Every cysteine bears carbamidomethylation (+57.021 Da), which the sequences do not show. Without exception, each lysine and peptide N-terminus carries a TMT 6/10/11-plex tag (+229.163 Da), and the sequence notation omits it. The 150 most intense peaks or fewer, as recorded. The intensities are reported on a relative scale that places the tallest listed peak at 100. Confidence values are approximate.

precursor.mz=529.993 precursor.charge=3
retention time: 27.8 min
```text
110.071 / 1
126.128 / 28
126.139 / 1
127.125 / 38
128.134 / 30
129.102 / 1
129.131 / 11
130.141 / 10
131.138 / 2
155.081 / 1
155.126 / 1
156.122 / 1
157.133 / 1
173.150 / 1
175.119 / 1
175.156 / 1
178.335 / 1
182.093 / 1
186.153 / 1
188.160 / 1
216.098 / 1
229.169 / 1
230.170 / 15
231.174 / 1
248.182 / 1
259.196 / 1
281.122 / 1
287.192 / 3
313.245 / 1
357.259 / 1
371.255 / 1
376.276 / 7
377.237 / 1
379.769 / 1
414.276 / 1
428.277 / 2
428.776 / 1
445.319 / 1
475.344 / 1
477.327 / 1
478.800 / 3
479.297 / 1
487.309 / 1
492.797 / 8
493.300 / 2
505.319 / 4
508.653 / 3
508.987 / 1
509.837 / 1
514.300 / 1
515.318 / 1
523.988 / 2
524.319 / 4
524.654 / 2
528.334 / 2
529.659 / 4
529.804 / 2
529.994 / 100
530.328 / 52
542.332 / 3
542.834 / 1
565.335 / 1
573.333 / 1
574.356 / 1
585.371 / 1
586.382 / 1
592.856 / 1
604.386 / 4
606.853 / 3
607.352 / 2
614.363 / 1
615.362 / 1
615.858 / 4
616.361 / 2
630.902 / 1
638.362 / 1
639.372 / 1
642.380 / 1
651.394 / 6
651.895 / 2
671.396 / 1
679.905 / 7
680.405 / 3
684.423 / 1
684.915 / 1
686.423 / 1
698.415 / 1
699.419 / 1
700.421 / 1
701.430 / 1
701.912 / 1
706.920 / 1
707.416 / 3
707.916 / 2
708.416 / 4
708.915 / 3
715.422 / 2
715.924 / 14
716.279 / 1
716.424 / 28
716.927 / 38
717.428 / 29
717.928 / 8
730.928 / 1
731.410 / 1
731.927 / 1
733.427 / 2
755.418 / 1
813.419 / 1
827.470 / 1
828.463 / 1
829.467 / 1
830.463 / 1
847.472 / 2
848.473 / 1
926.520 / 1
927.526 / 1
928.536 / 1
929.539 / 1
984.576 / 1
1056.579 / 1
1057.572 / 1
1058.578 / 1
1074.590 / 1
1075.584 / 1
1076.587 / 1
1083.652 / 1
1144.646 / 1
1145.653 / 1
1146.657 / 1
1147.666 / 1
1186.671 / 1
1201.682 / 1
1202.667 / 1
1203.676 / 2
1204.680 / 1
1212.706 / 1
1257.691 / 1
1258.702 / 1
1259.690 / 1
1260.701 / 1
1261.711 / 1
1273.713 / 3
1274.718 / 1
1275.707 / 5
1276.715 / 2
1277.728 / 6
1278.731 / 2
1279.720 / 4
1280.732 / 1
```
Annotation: 376.276 y1 | 505.319 y2 | 604.386 y3 | 733.427 y4 | 847.472 y5 | 651.394 y7^2 | 287.192 b1 | 371.255 b3^2 | 428.277 b4^2 | 492.797 b5^2 | 1083.652 b6 | 542.332 b6^2 | 1212.706 b7 | 606.853 b7^2 | 487.309 y2-H2O | 586.382 y3-H2O | 715.422 y4-H2O | 829.467 y5-H2O | 259.196 a1 | 523.988 p-H2O^3 | 524.319 p-NH3^3 | 529.994 p^3 | 700.421 internal-KNEV | 926.520 internal-PKNEVE | 230.170 intact tag | 126.128 reporter | 127.125 reporter | 128.134 reporter | 129.131 reporter | 130.141 reporter | 131.138 reporter | 231.174 intact tag iso1 | 428.776 b4^2 iso1 | 493.300 b5^2 iso1 | 524.654 p-NH3^3 iso1 | 530.328 p^3 iso1 | 542.834 b6^2 iso1 | 607.352 b7^2 iso1 | 651.895 y7^2 iso1 | 701.430 internal-KNEV iso1 | 848.473 y5 iso1 | 927.526 internal-PKNEVE iso1
First choice: GPKNEVEK - secure, 99%
PTMs: only the fixed ones | Monoisotopic mass: 1586.9600 Da | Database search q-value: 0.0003 | Source protein: Vigilin (HDLBP, Q00341) | Location: 558-565 | Order not fixed by the main ion series: P2-K3

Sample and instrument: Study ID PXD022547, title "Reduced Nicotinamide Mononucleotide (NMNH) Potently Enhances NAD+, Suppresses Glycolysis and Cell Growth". Organism: Homo sapiens. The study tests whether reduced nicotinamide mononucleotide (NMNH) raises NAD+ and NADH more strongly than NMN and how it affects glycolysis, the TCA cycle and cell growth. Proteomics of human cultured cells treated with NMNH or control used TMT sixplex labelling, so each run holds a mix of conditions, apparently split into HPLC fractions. The sample: material: cultured cells. Proteolysis: trypsin. Precursors were fragmented using HCD; instrument: Orbitrap Fusion Lumos.